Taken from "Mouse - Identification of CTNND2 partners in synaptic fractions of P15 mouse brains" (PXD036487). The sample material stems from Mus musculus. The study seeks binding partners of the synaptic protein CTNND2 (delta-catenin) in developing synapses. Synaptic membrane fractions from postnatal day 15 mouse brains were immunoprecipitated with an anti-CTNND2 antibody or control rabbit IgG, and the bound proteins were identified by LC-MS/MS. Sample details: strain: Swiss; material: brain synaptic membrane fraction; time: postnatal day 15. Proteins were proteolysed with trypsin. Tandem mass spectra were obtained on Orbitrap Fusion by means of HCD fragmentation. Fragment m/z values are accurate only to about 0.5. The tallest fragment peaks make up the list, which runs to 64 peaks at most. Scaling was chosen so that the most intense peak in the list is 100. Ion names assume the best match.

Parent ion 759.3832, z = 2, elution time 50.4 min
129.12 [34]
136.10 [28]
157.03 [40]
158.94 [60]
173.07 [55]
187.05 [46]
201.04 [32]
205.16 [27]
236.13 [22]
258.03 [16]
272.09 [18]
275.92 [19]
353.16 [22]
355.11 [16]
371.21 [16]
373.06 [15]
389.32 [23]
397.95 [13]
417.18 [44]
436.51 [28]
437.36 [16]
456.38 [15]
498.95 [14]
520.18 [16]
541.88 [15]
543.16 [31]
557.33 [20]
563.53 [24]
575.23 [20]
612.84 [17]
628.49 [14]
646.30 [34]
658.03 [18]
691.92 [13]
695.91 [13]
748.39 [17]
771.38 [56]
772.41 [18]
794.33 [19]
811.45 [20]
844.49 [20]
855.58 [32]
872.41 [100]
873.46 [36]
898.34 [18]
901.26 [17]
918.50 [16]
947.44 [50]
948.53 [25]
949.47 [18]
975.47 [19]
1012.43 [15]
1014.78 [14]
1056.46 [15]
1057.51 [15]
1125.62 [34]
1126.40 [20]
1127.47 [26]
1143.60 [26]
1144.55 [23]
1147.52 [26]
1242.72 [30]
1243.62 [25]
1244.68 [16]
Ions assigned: [(205.16, "y2"), (646.30, "y7"), (417.18, "b3"), (771.38, "b6"), (872.41, "b7"), (1056.46, "b9"), (1143.60, "b10"), (1242.72, "b11"), (187.05, "y2-18"), (1125.62, "b10-18"), (129.12, "a1"), (389.32, "a3"), (844.49, "a7"), (772.41, "b6+i"), (873.46, "b7+i"), (1144.55, "b10+i"), (1243.62, "b11+i")]
Best candidate: RFLPQETPSSVADA (very strong)
Modifications: none | Molecular formula: C66H104N18O23 | Calculated mass: 1516.7522 Da | Backbone bonds with an ion: 7 of 13 | Protein match: Patatin-like phospholipase domain-containing protein 6 (Pnpla6, Q3TRM4) | Position in protein: 1342-1355 | Species: Mus musculus | Stretches of unproven order: R1-L3, P4-E6, P8-S9, D13-A14